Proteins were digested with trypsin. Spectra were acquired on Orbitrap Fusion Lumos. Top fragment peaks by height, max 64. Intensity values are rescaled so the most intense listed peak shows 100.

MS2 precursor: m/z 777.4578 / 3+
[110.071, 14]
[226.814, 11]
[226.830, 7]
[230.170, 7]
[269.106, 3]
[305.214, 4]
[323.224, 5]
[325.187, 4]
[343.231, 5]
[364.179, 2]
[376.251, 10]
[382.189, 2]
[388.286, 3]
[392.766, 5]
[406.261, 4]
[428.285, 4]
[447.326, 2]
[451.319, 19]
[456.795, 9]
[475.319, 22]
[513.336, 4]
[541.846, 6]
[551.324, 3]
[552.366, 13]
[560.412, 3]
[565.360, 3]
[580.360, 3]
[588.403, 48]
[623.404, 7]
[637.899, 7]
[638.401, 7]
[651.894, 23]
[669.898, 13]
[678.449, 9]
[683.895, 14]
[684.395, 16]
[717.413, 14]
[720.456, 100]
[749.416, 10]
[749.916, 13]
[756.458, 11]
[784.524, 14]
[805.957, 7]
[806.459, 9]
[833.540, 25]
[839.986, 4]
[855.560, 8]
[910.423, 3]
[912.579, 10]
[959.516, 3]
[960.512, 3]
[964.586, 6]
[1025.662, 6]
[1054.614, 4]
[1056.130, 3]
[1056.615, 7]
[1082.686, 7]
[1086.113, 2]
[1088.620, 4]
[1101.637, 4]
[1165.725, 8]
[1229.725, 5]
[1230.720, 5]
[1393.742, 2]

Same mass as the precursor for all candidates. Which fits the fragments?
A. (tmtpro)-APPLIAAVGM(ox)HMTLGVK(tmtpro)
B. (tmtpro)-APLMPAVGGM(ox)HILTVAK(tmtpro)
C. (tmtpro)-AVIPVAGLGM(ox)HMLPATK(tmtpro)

Which one? C, (tmtpro)-AVIPVAGLGM(ox)HMLPATK(tmtpro). Matches (b and y ions) = 2 for A, 2 for B and 20 for C.

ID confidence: very high
Fragment matches:
110.071: imm. H
269.106: internal HM
305.214: tag ion
325.187: internal PVAG
376.251: b1
382.189: internal HML
447.326: a2
451.319: y1
475.319: b2
551.324: y7^2+
552.366: y2
560.412: a3
588.403: b3
623.404: y3
683.895: b11^2+
684.395: b11^2+ 13C
720.456: y4
749.416: b12^2+
749.916: b12^2+ 13C
784.524: b5
805.957: b13^2+
806.459: b13^2+ 13C
833.540: y5
855.560: b6
912.579: b7
964.586: y6
1025.662: b8
1082.686: b9
1101.637: y7
1165.725: b10-CH4SO
1229.725: b10
1230.720: b10 13C